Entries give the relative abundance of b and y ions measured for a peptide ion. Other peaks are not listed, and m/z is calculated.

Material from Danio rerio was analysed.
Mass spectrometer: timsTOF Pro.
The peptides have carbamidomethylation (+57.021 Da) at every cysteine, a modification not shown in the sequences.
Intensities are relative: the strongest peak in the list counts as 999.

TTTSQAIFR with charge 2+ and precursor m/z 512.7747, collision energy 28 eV
304.150	170	b3
322.187	123	y2
391.182	141	b4
435.271	181	y3
506.309	999	y4
519.241	206	b5
590.278	90	b6
634.367	442	y5
721.399	337	y6
822.447	626	y7
923.495	43	y8

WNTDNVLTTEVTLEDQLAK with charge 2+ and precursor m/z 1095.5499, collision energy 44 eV
301.130	999	b2
331.234	398	y3
402.177	161	b3
459.293	293	y4
517.204	489	b4
574.320	370	y5
631.247	300	b5
703.362	678	y6
730.315	839	b6
816.446	147	y7
843.400	489	b7
917.494	307	y8
944.447	293	b8
1016.562	77	y9
1145.605	161	y10
1174.537	63	b10
1246.652	217	y11
1273.606	259	b11
1347.700	63	y12
1460.784	140	y13
1616.780	182	b14
1673.896	91	y15

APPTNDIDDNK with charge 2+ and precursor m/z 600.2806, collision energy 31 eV
261.156	250	y2
266.150	345	b3
376.183	107	y3
491.210	416	y4
596.267	107	b6
604.294	488	y5
709.352	392	b7
719.321	119	y6
833.364	107	y7
934.411	262	y8
1031.464	999	y9

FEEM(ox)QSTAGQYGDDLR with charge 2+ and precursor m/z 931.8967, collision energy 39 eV
277.118	567	b2
288.203	728	y2
403.230	483	y3
406.161	474	b3
518.257	186	y4
553.196	381	b4
575.278	898	y5
681.255	474	b5
738.342	245	y6
768.287	254	b6
866.400	220	y7
869.335	347	b7
923.422	999	y8
940.372	406	b8
994.459	440	y9
997.393	102	b9
1095.506	305	y10
1125.452	576	b10
1182.539	76	y11
1288.515	76	b11
1310.597	229	y12
1460.563	93	b13
1575.590	169	b14

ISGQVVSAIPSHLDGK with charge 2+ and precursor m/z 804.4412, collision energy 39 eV
319.161	123	y3
386.203	602	b4
432.245	561	y4
485.272	753	b5
569.304	657	y5
584.340	342	b6
656.336	150	y6
671.372	876	b7
742.409	999	b8
753.389	315	y7
866.473	657	y8
1024.542	342	y10
1123.611	329	y11

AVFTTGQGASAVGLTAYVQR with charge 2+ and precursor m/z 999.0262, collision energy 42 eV
303.178	318	y2
318.181	424	b3
402.246	168	y3
419.229	80	b4
520.277	203	b5
565.309	195	y4
577.298	654	b6
636.346	495	y5
705.357	999	b7
737.394	548	y6
762.378	239	b8
833.415	407	b9
850.478	451	y7
907.500	725	y8
920.447	106	b10
991.484	230	b11
1006.568	80	y9
1077.605	530	y10
1090.553	495	b12
1147.574	177	b13
1164.637	97	y11
1260.658	80	b14
1292.696	318	y13
1361.706	186	b15
1578.823	433	y16
1679.871	318	y17

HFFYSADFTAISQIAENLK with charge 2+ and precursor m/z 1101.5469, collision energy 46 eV
260.197	562	y2
285.135	489	b2
374.240	385	y3
432.203	833	b3
503.282	458	y4
574.320	219	y5
595.266	999	b4
682.298	114	b5
687.404	448	y6
753.336	323	b6
815.462	541	y7
868.362	489	b7
902.494	270	y8
1015.431	125	b8
1015.578	125	y9
1086.615	114	y10
1116.479	479	b9
1187.516	94	b10
1187.663	260	y11
1300.600	198	b11
1449.758	187	y13
1520.796	270	y14
1607.828	94	y15